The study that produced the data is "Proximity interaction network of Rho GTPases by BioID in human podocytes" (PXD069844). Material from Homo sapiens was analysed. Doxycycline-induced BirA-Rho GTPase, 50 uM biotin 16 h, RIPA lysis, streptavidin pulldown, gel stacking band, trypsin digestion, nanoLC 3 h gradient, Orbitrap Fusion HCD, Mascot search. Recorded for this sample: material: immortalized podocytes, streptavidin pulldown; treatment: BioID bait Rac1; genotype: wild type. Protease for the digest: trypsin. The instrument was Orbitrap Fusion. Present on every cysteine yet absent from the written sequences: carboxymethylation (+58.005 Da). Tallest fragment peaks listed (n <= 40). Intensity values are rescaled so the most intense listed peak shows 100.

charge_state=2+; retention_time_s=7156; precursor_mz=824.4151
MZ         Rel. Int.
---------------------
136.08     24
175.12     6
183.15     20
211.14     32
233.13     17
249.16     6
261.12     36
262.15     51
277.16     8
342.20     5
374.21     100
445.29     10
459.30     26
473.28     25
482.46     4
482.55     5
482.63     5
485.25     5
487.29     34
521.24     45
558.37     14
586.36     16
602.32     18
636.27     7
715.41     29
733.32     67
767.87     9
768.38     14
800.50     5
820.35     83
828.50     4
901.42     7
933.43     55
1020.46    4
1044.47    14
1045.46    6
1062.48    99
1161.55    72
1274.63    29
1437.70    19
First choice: LPYLVELSPDGSDSR (confidence 99%)
PTMs: none; Theoretical neutral mass: 1646.8152 Da; Precursor mass error: +0.3 ppm; Matched intensity: 94%; Neutral mass: 1646.816 Da; Stretches of unproven order: G11-D13
Assignments: 136.08 immonium Y | 175.12 y1 | 183.15 a2 | 211.14 b2 | 233.13 int. PY-CO | 249.16 int. YL-CO | 261.12 int. PY | 262.15 y2 | 277.16 int. YL | 342.20 int. LVE | 374.21 b3 | 459.30 a4 | 473.28 int. PYLV | 487.29 b4 | 521.24 y5 | 558.37 a5 | 586.36 b5 | 602.32 int. PYLVE | 636.27 y6 | 715.41 b6 | 733.32 y7 | 767.87 y14++ | 820.35 y8 | 933.43 y9 | 1044.47 y10-H2O | 1045.46 y10-NH3 | 1062.48 y10 | 1161.55 y11 | 1274.63 y12 | 1437.70 y13